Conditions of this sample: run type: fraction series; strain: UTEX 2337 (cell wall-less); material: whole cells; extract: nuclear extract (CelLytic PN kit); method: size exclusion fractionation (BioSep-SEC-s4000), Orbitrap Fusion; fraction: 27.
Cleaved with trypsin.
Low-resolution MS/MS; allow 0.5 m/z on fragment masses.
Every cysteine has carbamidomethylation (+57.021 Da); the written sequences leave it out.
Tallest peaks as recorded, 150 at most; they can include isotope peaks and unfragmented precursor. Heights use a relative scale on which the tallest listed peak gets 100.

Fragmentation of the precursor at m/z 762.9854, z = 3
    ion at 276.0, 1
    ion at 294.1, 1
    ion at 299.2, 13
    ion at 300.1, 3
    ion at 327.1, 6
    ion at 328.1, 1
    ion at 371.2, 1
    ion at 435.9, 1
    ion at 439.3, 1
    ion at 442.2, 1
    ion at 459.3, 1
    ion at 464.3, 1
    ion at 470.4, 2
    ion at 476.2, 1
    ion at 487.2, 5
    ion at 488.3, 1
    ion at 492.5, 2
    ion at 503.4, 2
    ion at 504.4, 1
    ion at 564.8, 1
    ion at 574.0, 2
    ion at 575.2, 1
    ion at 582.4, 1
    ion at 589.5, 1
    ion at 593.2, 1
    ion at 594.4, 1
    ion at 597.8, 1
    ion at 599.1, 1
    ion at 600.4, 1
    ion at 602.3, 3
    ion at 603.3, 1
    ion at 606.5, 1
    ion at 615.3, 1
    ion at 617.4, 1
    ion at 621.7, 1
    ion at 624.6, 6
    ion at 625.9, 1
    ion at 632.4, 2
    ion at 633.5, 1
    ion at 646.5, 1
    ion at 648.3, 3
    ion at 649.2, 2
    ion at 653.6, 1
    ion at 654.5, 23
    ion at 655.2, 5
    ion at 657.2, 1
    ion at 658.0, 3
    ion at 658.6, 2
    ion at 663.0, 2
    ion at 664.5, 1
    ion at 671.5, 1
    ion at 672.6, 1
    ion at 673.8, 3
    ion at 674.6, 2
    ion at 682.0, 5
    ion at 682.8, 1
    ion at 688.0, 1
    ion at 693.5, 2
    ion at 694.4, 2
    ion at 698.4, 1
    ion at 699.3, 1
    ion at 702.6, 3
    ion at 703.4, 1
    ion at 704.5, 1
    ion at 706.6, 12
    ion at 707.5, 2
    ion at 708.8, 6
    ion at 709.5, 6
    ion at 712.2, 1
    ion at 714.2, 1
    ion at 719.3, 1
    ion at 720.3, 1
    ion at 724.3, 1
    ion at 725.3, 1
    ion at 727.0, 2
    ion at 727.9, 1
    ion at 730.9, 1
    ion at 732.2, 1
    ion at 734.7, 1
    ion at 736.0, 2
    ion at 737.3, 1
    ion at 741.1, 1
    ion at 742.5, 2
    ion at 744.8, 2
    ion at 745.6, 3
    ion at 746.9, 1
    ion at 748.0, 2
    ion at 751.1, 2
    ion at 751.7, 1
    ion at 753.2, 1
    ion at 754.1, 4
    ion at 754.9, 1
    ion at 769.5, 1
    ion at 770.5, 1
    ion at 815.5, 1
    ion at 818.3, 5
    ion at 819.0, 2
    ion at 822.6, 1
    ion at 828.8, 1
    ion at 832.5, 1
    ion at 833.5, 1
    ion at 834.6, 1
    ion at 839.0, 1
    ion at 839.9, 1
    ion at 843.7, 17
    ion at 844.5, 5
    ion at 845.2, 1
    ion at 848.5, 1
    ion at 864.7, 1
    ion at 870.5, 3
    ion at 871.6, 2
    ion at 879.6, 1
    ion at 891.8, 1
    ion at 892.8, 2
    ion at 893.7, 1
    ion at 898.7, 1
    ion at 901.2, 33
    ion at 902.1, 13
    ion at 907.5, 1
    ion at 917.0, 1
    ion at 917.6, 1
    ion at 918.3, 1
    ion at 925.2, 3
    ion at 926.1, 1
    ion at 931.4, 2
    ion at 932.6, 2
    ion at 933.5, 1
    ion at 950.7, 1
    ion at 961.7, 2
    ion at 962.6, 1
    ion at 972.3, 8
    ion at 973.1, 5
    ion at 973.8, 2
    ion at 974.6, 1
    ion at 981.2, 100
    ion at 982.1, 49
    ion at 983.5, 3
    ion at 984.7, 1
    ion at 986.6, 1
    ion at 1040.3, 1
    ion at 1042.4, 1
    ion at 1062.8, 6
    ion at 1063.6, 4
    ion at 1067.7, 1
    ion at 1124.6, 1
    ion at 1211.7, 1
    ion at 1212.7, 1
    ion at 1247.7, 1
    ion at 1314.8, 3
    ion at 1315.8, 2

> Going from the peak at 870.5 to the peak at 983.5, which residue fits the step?
The distance between the peaks is 113.0, which fits the residue mass of leucine or isoleucine (L/I), 113.1.

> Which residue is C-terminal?
The residue is arginine (R).

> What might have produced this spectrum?
1. YYCDYCDTYLTHESAAVR	99%

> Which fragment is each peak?
* 981.2 = y16++
* 901.2 = y15++
* 654.5 = y16+++
* 843.7 = y14++
* 299.2 = a2+
* 624.6 = y11++
* 327.1 = b2+
* 709.5 = b10++
* 1062.8 = y17++
* 682.0 = y12++
* 487.2 = b3+
* 983.5 = y9+
* 925.2 = b6+
* 602.3 = b4+
* 870.5 = y8+
* 632.4 = y6+
* 574.0 = y10++
* 871.6 = y8+ M+1
* 984.7 = y9+ M+1
* 488.3 = b3+ M+1
* 633.5 = y6+ M+1
* 926.1 = b6+ M+1
* 603.3 = b4+ M+1

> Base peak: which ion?
Identity of m/z 981.2: y16++ - the last 16 residues (CDYCDTYLTHESAAVR), charge 2+.

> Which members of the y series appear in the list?
y6, y8, y9, y10, y11, y12, y14, y15, y16 and y17.